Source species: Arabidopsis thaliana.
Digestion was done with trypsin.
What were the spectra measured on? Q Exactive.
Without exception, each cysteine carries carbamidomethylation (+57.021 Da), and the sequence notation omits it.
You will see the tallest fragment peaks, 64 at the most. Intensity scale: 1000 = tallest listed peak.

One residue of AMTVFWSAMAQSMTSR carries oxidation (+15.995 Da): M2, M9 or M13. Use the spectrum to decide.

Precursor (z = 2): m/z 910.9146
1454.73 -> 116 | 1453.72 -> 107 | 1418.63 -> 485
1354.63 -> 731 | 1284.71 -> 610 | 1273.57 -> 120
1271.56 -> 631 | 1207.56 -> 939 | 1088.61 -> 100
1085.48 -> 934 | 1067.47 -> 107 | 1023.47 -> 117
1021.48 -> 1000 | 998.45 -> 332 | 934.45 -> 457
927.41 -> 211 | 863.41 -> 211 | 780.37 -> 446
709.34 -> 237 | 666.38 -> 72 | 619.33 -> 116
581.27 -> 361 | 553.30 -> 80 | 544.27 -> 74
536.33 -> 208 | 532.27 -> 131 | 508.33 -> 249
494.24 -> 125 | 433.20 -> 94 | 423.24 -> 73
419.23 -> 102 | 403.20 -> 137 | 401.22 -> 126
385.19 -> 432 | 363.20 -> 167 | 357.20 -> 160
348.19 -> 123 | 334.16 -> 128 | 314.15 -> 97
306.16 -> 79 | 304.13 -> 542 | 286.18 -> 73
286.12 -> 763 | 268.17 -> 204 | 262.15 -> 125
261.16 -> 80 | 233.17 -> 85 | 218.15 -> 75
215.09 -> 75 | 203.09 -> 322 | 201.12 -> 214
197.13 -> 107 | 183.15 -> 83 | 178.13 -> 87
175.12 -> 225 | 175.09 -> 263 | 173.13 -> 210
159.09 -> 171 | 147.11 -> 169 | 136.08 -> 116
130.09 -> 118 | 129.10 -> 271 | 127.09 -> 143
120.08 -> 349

The location is M9: AMTVFWSAM[Oxidation]AQSMTSR. Checked against y5 at 581.27, y6 at 709.34 and y7 at 780.37: M9 fits, no fit for M13. Placement on M9 fits b3 at 304.13, y10 at 1085.48 and y11 at 1271.56; placement on M2 does not.

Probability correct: 99%
Identified fragments:
- y1, 175.12
- y2, 262.15
- y3, 363.20
- y4, 494.24
- y5, 581.27
- y6, 709.34
- y7, 780.37
- y8, 927.41
- y9, 998.45
- y10, 1085.48
- y11, 1271.56
- y12, 1418.63
- b2, 203.09
- b3, 304.13
- b4, 403.20
- y8-CH4SO, 863.41
- y9-CH4SO, 934.45
- y10-CH4SO, 1021.48
- y10-H2O, 1067.47
- y11-CH4SO, 1207.56
- y12-CH4SO, 1354.63
- b3-H2O, 286.12
- b4-H2O, 385.19
- b5-H2O, 532.27
- a2, 175.09
- internal-TV-CO, 173.13
- internal-TV, 201.12
- internal-FW-CO, 306.16
- internal-FW, 334.16
- internal-TVF, 348.19
- Imm-F, 120.08
- Imm-W, 159.09